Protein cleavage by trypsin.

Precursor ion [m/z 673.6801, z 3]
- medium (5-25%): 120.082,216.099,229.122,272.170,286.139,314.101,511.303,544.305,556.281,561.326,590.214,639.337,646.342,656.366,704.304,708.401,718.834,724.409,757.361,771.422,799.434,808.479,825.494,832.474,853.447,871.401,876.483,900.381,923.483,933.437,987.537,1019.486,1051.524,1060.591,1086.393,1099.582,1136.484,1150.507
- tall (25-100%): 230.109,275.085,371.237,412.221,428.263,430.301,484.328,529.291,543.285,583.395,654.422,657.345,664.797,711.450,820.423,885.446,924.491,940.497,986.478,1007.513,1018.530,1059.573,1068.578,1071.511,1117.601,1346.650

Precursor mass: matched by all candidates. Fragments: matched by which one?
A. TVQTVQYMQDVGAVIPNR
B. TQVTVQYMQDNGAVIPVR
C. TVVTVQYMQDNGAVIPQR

TQVTVQYMQDNGAVIPVR (B). How many b and y ions does each candidate match? 6 for A, 12 for B and 0 for C.

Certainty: confident
Peak identities: 940.497 y9, 583.395 y5, 371.237 y3, 484.328 y4, 711.450 y7, 654.422 y6, 529.291 b5, 657.345 b6, 230.109 b2, 412.221 b4-H2O, 1068.578 y10, 820.423 b7, 923.483 y9-NH3, 1051.524 y10-NH3, 825.494 y8, 808.479 y8-NH3, 511.303 b5-H2O, 639.337 b6-H2O, 933.437 b8-H2O
Probable second peptide in the scan: NC[Carbamidomethyl]MSEFM[Oxidation]GLIK (2+), giving 275.085 b2, 430.301 y4, 724.409 y6, 853.447 y7, 1071.511 y9, 1086.393 b9